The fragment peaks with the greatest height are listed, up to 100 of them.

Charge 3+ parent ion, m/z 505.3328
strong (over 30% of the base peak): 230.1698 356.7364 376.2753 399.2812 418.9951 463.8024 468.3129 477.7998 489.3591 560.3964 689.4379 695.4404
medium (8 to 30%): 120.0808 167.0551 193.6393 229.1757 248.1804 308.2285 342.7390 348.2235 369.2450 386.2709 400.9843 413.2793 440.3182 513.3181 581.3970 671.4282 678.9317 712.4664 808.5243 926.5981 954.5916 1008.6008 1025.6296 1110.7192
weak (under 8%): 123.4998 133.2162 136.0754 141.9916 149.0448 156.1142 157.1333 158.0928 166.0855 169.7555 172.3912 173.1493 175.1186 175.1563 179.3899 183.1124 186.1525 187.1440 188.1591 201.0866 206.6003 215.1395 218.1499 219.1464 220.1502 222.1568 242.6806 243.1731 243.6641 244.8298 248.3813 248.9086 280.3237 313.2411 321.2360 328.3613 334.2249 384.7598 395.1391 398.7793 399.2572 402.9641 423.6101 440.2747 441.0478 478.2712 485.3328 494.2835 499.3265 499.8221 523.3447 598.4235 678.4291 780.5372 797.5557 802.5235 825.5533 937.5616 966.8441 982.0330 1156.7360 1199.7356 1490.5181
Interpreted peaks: 376.2753 is y1, 489.3591 is y2, 560.3964 is y3, 689.4379 is y4, 802.5235 is y5, 386.2709 is b1, 193.6393 is b1++, 243.1731 is b2++, 598.4235 is b3, 712.4664 is b4, 356.7364 is b4++, 825.5533 is b5, 413.2793 is b5++, 954.5916 is b6, 477.7998 is b6++, 1025.6296 is b7, 513.3181 is b7++, 671.4282 is y4-H2O, 468.3129 is b2-NH3, 581.3970 is b3-NH3, 695.4404 is b4-NH3, 348.2235 is b4-NH3++, 808.5243 is b5-NH3, 937.5616 is b6-NH3, 1008.6008 is b7-NH3, 797.5557 is a5, 926.5981 is a6, 499.3265 is prec-H2O+++, 201.0866 is int(EA), 230.1698 is tag ion
First choice: [+229.1629]-RVLNLEALK[+229.1629], probability 99%
Molecular formula: C63[13C]8H126N16[15N]2O17 | Theoretical neutral mass: 1512.9757 Da | Error: +0.5 ppm | Order taken from the database: none

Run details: Biological source: Homo sapiens. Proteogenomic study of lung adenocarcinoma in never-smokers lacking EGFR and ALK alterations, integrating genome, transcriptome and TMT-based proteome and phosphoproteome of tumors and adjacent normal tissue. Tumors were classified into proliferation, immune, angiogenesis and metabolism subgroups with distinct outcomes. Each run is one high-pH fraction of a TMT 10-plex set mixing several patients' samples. Recorded for this sample: material: lung tissue; clinical group: never-smoker lung adenocarcinoma without EGFR or ALK alteration; extract: tryptic peptides, high-pH reversed-phase fraction, global proteome; fraction: 22. The sample was digested using trypsin. Precursors were fragmented using HCD; instrument: Q Exactive.